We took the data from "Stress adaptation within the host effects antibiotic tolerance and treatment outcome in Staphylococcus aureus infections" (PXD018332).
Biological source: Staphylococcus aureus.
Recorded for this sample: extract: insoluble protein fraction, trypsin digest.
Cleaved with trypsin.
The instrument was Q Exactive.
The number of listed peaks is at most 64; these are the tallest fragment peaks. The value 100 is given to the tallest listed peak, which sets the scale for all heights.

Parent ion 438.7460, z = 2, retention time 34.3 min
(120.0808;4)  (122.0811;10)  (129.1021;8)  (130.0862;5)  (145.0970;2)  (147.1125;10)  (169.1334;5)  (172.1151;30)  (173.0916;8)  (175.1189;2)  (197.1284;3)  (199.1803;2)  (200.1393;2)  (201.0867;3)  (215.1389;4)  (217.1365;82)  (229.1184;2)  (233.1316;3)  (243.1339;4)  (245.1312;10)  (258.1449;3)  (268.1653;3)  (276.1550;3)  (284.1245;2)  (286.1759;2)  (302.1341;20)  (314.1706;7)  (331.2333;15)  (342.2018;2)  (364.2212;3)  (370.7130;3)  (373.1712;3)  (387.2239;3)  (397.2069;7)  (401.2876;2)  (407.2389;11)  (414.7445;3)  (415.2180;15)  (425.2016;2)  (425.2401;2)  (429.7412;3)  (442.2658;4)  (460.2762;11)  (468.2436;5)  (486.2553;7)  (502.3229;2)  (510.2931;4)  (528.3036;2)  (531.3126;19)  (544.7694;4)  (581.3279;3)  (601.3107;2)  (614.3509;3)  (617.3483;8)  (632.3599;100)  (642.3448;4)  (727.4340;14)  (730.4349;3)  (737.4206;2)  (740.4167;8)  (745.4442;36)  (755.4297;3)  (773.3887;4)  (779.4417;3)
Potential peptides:
* MLTAELAK, probability 0.99
Modifications: none
Precursor mass error: -1.4 ppm
Bond coverage: 6 of 7
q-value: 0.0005
From protein: UDP-N-acetylmuramoyl-L-alanyl-D-glutamate--L-lysine ligase (murE, P65479)
Residues: 415-422
Species: Staphylococcus aureus
Interpreted peaks:
(120.0808;4)[unassigned]  (122.0811;10)[unassigned]  (129.1021;8)[y_1-H2O]  (130.0862;5)[y_1-NH3]  (145.0970;2)[int. TA-CO]  (147.1125;10)[y_1]  (169.1334;5)[unassigned]  (172.1151;30)[unassigned]  (173.0916;8)[int. TA]  (175.1189;2)[unassigned]  (197.1284;3)[int. LT-H2O]  (199.1803;2)[unassigned]  (200.1393;2)[y_2-H2O]  (201.0867;3)[int. AE]  (215.1389;4)[int. LT]  (217.1365;82)[a_2]  (229.1184;2)[unassigned]  (233.1316;3)[unassigned]  (243.1339;4)[int. EL]  (245.1312;10)[b_2]  (258.1449;3)[unassigned]  (268.1653;3)[int. LTA-H2O]  (276.1550;3)[unassigned]  (284.1245;2)[int. TAE-H2O]  (286.1759;2)[int. LTA]  (302.1341;20)[int. TAE]  (314.1706;7)[int. AEL]  (331.2333;15)[y_3]  (342.2018;2)[unassigned]  (364.2212;3)[y_7-H2O(2+)]  (370.7130;3)[unassigned]  (373.1712;3)[unassigned]  (387.2239;3)[unassigned]  (397.2069;7)[unassigned]  (401.2876;2)[unassigned]  (407.2389;11)[unassigned]  (414.7445;3)[unassigned]  (415.2180;15)[int. LTAE]  (425.2016;2)[unassigned]  (425.2401;2)[unassigned]  (429.7412;3)[prec-H2O(2+)]  (442.2658;4)[y_4-H2O]  (460.2762;11)[y_4]  (468.2436;5)[unassigned]  (486.2553;7)[unassigned]  (502.3229;2)[unassigned]  (510.2931;4)[unassigned]  (528.3036;2)[unassigned]  (531.3126;19)[y_5]  (544.7694;4)[unassigned]  (581.3279;3)[unassigned]  (601.3107;2)[unassigned]  (614.3509;3)[y_6-H2O]  (617.3483;8)[unassigned]  (632.3599;100)[y_6]  (642.3448;4)[unassigned]  (727.4340;14)[y_7-H2O]  (730.4349;3)[unassigned]  (737.4206;2)[unassigned]  (740.4167;8)[unassigned]  (745.4442;36)[y_7]  (755.4297;3)[unassigned]  (773.3887;4)[unassigned]  (779.4417;3)[unassigned]